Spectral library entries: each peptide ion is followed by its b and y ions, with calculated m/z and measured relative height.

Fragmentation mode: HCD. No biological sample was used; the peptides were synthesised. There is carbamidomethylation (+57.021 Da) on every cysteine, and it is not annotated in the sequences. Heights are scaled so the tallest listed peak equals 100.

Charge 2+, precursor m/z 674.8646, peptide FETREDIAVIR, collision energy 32
536.809 100 (y9 2+)
571.393 32 (y5)
175.119 29 (y1)
778.337 27 (b6)
1061.526 22 (b9)
962.458 15 (b8)
1174.610 11 (b10)
815.462 11 (y7)
277.118 8 (b2)
686.420 6 (y6)
458.309 6 (y4)
288.203 5 (y2)
891.421 4 (b7)
534.267 3 (b4)
481.733 3 (b8 2+)
663.310 2 (b5)
387.271 2 (y3)
378.166 1 (b3)
486.285 1 (y8 2+)

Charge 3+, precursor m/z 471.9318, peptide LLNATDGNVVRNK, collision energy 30
594.310 100 (y11 2+)
501.770 28 (y9 2+)
537.289 25 (y10 2+)
227.175 23 (b2)
901.485 17 (y8)
147.113 17 (y1)
650.852 16 (y12 2+)
1002.533 15 (y9)
786.458 14 (y7)
393.733 14 (y7 2+)
516.325 11 (y4)
451.246 9 (y8 2+)
261.156 4 (y2)
417.257 4 (y3)

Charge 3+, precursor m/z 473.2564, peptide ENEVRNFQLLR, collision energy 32
401.287 100 (y3)
523.317 80 (y8 2+)
473.783 74 (y7 2+)
587.838 73 (y9 2+)
529.346 50 (y4)
175.119 45 (y1)
644.860 41 (y10 2+)
288.203 37 (y2)
790.457 11 (y6)
676.414 11 (y5)
244.093 6 (b2)
742.348 3 (b6)
201.147 2 (y3 2+)
338.711 2 (y5 2+)
373.135 2 (b3)
314.656 1 (b5 2+)
265.176 1 (y4 2+)

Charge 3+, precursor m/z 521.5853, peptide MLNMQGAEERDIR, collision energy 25
659.812 100 (y11 2+)
716.354 28 (y12 2+)
288.203 21 (y2)
602.791 18 (y10 2+)
245.132 13 (b2)
537.270 11 (y9 2+)
473.241 8 (y8 2+)
359.175 7 (b3)
638.276 2 (b11 2+)
344.690 1 (y5 2+)
175.119 1 (y1)
490.215 1 (b4)
409.212 1 (y6 2+)
618.274 1 (b5)
688.374 1 (y5)
444.730 1 (y7 2+)
559.331 1 (y4)
403.230 1 (y3)
280.169 1 (y4 2+)